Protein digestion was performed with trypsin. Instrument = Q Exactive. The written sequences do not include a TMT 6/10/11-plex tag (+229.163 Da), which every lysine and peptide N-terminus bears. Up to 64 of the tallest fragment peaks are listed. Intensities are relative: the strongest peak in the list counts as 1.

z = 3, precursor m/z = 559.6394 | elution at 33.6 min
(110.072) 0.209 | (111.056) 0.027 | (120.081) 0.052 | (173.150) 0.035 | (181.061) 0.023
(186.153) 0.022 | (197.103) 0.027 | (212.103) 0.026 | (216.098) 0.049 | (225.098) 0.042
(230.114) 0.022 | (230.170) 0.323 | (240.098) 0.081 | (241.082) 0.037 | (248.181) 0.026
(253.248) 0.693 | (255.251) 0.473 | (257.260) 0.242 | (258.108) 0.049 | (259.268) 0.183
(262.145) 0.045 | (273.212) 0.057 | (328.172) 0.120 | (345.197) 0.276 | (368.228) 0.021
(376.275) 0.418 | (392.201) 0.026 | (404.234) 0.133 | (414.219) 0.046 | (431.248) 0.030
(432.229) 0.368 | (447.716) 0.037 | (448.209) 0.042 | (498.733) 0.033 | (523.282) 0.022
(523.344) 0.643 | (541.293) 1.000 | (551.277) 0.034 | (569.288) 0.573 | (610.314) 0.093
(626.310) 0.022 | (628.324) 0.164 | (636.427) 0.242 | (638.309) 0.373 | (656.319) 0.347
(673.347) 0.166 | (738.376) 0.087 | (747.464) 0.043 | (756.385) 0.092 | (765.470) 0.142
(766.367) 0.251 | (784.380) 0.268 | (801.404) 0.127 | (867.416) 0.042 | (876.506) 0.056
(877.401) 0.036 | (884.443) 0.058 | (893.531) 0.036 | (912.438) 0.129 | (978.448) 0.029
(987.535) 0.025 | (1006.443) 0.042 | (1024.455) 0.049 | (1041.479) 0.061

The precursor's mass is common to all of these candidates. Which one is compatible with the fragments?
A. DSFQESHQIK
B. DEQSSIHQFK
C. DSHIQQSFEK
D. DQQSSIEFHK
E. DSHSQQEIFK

DSHSQQEIFK, labeled E.

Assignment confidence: 99%
Ion assignments:
y1 +K 376.275
y2 +F 523.344
y3 +I 636.427
y4 +E 765.470
y5 +Q 893.531
b1 +D 345.197
b2 +S 432.229
b3 +H 569.288
b4 +S 656.319
b5 +Q 784.380
b6 +Q 912.438
b7 +E 1041.479
y4-H2O 747.464
y5-NH3 876.506
b2-H2O 414.219
b3-H2O 551.277
b4-H2O 638.309
b5-H2O 766.367
b6-H2O++ 447.716
b6-NH3++ 448.209
b7-NH3 1024.455
a2 404.234
a3 541.293
a4 628.324
a5 756.385
a6 884.443
int(SH-CO) 197.103
int(SQ) 216.098
int(SH) 225.098
int(QE-CO) 230.114
int(QE-H2O) 240.098
int(QE) 258.108
immonium H 110.072
immonium F 120.081
whole tag 230.170